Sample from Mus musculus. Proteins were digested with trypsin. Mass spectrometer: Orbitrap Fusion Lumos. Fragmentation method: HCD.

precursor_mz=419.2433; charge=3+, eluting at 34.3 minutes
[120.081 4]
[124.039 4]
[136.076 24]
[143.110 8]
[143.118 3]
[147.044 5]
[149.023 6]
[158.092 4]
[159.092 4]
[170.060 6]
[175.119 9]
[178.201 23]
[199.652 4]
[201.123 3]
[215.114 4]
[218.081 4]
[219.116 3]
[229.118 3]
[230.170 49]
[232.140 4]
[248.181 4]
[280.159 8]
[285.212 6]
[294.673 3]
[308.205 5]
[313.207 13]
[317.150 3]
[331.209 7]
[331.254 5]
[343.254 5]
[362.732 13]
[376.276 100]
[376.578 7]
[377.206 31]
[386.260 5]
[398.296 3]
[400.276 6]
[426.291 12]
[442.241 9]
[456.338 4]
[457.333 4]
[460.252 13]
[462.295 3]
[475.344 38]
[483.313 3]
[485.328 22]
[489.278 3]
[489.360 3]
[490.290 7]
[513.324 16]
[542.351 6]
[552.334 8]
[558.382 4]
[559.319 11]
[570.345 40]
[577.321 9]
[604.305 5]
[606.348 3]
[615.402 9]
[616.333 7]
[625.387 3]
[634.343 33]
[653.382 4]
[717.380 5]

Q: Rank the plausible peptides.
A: [TMT6plex]-M[Oxidation]LSGM[Oxidation]VK[TMT6plex]
Estimated probability: 0.99

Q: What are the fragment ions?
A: y1 = 376.276, y2 = 475.344, b1 = 377.206, b2 = 490.290, b3 = 577.321, b4 = 634.343, y2-18 = 457.333, y3-64 = 558.382, y4-64 = 615.402, b2-64 = 426.291, b3-64 = 513.324, b4-64 = 570.345, b4-18 = 616.333, b5-64 = 717.380, a2 = 462.295, a4 = 606.348, tag ion = 230.170

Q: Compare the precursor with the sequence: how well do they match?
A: The error is -0.1 ppm, given a calculated m/z of 419.2433.

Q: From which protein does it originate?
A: Lysine--tRNA ligase (Kars1, Q99MN1), residues 355 to 361.